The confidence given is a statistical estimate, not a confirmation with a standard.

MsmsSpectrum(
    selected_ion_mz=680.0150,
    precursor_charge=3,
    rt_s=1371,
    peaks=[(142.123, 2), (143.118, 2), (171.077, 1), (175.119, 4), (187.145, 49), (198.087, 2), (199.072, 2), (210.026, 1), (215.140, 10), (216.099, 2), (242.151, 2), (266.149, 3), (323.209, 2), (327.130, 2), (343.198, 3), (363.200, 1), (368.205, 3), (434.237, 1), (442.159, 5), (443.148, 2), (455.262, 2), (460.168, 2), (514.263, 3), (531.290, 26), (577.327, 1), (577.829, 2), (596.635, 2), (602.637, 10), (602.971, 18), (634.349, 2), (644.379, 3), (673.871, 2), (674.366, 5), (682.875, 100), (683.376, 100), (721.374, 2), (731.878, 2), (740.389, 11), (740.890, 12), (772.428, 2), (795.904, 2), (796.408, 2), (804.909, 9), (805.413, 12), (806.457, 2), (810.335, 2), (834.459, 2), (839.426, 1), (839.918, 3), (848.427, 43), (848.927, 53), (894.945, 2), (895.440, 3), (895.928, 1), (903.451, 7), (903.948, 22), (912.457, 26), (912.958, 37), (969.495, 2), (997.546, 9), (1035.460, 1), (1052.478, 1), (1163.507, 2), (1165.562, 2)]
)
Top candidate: TLQSEDPNRPQQIPASTR
Conf.: almost certain, 99%
PTMs: none | Chemical formula: C84H140N28O31 | Error: -0.4 ppm | Intensity explained: 90% | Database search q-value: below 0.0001 | Protein: Uncharacterized protein (FUG_LOCUS431633, A0A2H3FDT8) | Location: 255-272 | Species: Gibberella zeae | Measured neutral mass: 2037.023 Da | Stretches of unproven order: T1-L2, P10-Q11, S16-T17
Interpreted peaks: {"683.376": "y(12)++ iso1", "682.875": "y(12)++", "848.927": "y(15)++ iso1", "187.145": "a(2)", "848.427": "y(15)++", "912.958": "y(16)++ iso1", "531.290": "y(5)", "912.457": "y(16)++", "903.948": "y(16)-NH3++", "740.890": "y(13)++ iso1", "805.413": "y(14)++ iso1", "740.389": "y(13)++", "215.140": "b(2)", "997.546": "y(9)", "804.909": "y(14)++", "903.451": "y(16)-H2O++", "674.366": "y(12)-NH3++", "175.119": "y(1)", "514.263": "y(5)-NH3", "839.918": "y(15)-NH3++", "644.379": "y(6)", "343.198": "b(3)", "368.205": "internal PNR", "266.149": "y(5)++", "242.151": "internal LQ", "216.099": "internal QS", "198.087": "internal QS-H2O", "721.374": "internal PNRPQQ", "796.408": "y(14)-H2O++ iso1", "772.428": "y(7)", "634.349": "y(11)++", "731.878": "y(13)-NH3++", "795.904": "y(14)-H2O++", "673.871": "y(12)-H2O++", "577.829": "y(10)++ iso1", "327.130": "internal DPN", "460.168": "internal QSED", "434.237": "y(4)", "577.327": "y(10)++", "363.200": "y(3)", "839.426": "y(15)-H2O++"}

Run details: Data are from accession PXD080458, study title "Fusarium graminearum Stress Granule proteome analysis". Material from Fusarium graminearum was analysed. Conditions of this sample: extract: stress granule-enriched fraction. The enzyme used for digestion was trypsin. Note that the instrument was Q Exactive.